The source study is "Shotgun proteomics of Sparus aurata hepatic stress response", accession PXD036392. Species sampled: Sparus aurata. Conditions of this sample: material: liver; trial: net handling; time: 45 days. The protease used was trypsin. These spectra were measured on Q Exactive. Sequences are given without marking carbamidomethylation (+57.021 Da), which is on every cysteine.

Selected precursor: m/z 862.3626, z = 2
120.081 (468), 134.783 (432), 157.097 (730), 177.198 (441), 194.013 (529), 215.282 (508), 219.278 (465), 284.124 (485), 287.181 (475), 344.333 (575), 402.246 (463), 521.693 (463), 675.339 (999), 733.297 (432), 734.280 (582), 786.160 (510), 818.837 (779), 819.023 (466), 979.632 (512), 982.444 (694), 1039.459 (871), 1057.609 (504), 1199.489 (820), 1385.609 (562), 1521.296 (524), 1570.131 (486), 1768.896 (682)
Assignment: SPGPADCGCFGTDLNR
Confidence: 90%
Alternative assignments: -
Elemental formula: C69H106N22O26S2
Calculated mass: 1722.7090 Da
Precursor mass error: +1.0 ppm
Matched intensity: 44%
Cleavages seen: 6 of 15
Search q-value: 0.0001
From protein: Carboxypeptidase O (CPO, A0A671Z0A3)
Residues: 179-194
Stretches of unproven order: P2-D6, C9-F10, G11-D13, L14-R16
Fragment matches: 675.339 = y6 | 1039.459 = y9 | 1199.489 = y10 | 818.837 = y15 2+ | 157.097 = a2 | 982.444 = y8 | 284.124 = internal-PAD | 120.081 = immonium F | 402.246 = y3 | 733.297 = y13-NH3 2+